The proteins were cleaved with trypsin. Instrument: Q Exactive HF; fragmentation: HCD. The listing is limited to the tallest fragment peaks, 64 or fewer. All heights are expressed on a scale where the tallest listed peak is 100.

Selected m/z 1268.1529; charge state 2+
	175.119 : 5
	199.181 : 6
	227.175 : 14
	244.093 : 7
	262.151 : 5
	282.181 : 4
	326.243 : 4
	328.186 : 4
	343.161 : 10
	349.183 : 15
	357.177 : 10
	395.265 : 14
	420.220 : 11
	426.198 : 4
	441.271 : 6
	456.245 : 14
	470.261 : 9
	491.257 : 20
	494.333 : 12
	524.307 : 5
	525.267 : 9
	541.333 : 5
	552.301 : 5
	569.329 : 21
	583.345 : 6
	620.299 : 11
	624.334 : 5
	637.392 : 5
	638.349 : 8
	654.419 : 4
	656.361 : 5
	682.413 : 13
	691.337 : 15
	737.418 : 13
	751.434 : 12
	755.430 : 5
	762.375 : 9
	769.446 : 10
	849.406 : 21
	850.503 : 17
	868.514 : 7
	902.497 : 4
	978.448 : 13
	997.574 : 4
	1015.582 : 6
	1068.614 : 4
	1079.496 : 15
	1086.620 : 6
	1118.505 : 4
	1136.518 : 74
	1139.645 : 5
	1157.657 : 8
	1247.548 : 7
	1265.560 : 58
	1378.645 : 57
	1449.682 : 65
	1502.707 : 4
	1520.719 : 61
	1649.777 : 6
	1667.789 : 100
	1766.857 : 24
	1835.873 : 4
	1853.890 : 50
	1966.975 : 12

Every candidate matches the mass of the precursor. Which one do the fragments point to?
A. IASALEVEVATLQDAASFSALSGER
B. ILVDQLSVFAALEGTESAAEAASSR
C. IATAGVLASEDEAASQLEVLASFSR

Selected: B, ILVDQLSVFAALEGTESAAEAASSR. Matched b and y ions per candidate: 1 for A, 30 for B and 2 for C.

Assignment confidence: high
Peak labels:
y1	175.119
a2	199.181
b2	227.175
int. DQ	244.093
y2	262.151
b3	326.243
int. LVD	328.186
int. VDQ	343.161
y3	349.183
int. DQL	357.177
y4	420.220
b4	441.271
int. LVDQ	456.245
y5	491.257
a5	541.333
b5-NH3	552.301
b5	569.329
y6	620.299
a6	654.419
b6	682.413
y7	691.337
b7-H2O	751.434
y8	762.375
b7	769.446
y9	849.406
b8-H2O	850.503
b8	868.514
y10	978.448
b9-H2O	997.574
b9	1015.582
b10-H2O	1068.614
y11	1079.496
b10	1086.620
y12-H2O	1118.505
y12	1136.518
b11-H2O	1139.645
b11	1157.657
y13-H2O	1247.548
y13	1265.560
y14	1378.645
y15	1449.682
y16-H2O	1502.707
y16	1520.719
y17-H2O	1649.777
y17	1667.789
y18	1766.857
y19-H2O	1835.873
y19	1853.890
y20	1966.975